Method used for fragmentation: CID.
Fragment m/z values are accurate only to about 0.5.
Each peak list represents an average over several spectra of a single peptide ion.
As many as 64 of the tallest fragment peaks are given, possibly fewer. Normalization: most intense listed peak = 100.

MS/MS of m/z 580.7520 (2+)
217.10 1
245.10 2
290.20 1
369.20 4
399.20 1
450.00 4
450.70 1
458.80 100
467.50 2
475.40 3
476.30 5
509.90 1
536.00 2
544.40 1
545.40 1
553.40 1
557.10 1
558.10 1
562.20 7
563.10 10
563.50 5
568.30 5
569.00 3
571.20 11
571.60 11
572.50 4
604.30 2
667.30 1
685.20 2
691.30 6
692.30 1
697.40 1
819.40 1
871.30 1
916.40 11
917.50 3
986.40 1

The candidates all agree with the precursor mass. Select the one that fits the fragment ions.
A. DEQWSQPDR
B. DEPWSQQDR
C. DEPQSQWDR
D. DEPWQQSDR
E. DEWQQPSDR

C, that is, DEPQSQWDR. b and y ion matches: 6 for A, 7 for B, 12 for C, 7 for D and 6 for E.

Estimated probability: 99%
Fragment annotation:
y7 2+: 458.80
precursor-H2O 2+: 571.60
y7: 916.40
y5: 691.30
y3: 476.30
y7 isotope: 917.50
b2: 245.10
y2: 290.20
b8: 986.40
y5 isotope: 692.30